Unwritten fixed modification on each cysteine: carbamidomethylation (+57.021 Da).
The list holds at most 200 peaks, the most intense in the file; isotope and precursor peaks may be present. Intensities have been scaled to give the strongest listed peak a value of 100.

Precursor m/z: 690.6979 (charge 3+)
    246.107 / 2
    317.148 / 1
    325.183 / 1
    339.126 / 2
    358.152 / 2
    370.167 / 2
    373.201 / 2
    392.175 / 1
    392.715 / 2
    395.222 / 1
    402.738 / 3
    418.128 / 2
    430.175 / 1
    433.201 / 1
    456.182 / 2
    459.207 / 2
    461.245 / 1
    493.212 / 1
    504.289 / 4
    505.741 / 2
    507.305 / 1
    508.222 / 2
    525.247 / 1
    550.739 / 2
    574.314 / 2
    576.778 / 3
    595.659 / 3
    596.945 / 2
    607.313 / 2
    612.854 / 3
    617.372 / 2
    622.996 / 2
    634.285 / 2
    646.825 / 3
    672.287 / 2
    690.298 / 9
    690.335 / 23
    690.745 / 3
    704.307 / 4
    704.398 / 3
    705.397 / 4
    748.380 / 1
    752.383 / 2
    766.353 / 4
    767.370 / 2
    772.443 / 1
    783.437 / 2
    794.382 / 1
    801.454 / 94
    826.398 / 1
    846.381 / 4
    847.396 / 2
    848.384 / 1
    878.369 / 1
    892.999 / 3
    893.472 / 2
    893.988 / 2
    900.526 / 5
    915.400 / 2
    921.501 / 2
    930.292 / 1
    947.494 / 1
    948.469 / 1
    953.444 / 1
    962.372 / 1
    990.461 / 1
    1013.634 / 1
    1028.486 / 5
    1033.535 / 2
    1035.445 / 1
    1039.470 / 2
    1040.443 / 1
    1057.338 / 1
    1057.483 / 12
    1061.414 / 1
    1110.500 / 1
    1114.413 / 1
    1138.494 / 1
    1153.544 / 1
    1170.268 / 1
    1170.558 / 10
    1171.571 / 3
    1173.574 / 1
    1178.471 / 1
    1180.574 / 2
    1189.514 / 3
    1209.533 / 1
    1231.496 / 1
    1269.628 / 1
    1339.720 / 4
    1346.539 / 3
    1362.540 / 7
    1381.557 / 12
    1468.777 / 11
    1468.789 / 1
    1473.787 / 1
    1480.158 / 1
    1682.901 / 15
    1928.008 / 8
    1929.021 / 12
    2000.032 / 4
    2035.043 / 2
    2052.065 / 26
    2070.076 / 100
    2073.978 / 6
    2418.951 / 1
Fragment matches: int(SGT) (246.107); int(PNL) (325.183); b5-H2O (370.167); y7-NH3^2+ (392.715); int(K[hydroxyisobutyryl]ED) (459.207); y4 (504.289); y9^2+ (507.305); b11-H2O^2+ (576.778); y11^2+ (612.854); y5 (617.372); y6 (704.398); y7-H2O (783.437); y7 (801.454); b8 (846.381); y8 (900.526); b18^2+ (948.469); b10-H2O (1039.470); b10-NH3 (1040.443); b10 (1057.483); b11-NH3 (1153.544); b11 (1170.558); b11 isotope (1171.571); b12 (1269.628); y12 (1339.720); y13 (1468.777); y14 (1682.901); y17 (1928.008); y17 isotope (1929.021); p (2070.076)
First choice: AASGTK[hydroxyisobutyryl]EDPNLVPSISNKR
Confidence: likely
Alternative assignments: nothing close
Measured neutral mass: 2069.072 Da

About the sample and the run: organism=Mus musculus. The study asks whether protein lactylation drives the transition from acute kidney injury to chronic kidney disease in mice. Severe and moderate ischemic AKI models (35 or 25 min bilateral renal ischemia) were compared, and the lactylome of kidney tissue was profiled over time after injury. The sample: material: kidney. Proteolytic enzyme: trypsin. Measurements were performed with timsTOF Pro as the instrument. Charge deconvolution was applied to those fragments whose charge was readable.